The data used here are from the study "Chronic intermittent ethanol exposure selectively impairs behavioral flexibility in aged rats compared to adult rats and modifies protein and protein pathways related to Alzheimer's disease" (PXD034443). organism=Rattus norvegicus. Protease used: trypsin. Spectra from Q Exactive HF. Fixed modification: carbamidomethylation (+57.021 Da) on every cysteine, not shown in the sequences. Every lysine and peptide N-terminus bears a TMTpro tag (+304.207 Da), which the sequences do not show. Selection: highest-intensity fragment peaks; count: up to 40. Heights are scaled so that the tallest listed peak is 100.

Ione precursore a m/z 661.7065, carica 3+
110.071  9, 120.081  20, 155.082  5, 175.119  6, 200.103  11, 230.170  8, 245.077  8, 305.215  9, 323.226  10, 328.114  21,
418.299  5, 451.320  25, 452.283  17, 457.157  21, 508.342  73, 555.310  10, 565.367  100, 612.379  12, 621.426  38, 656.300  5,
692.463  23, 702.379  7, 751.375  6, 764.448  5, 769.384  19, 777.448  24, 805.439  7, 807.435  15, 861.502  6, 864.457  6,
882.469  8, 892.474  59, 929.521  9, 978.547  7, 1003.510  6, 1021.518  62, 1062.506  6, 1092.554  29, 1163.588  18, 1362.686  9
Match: FLPDDEAAQALGK [very high, 99%]
Molecular formula: C77[13C]14H145N17[15N]4O27
Monoisotopic mass: 1982.0970 Da
Mass error: +0.3 ppm
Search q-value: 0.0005
Precursor neutral mass: 1982.098 Da
Ion assignments: y1 (451.32), y2 (508.34), y3 (621.43), y4 (692.46), b1 (452.28), b2 (565.37), b4 (777.45), b5 (892.47), b6 (1021.52), b7 (1092.55), b8 (1163.59), b10 (1362.69), b6-H2O (1003.51), int AQ (200.10), int DE (245.08), int PDD (328.11), int PDDE (457.16), immonium F (120.08), cleaved tag (305.22)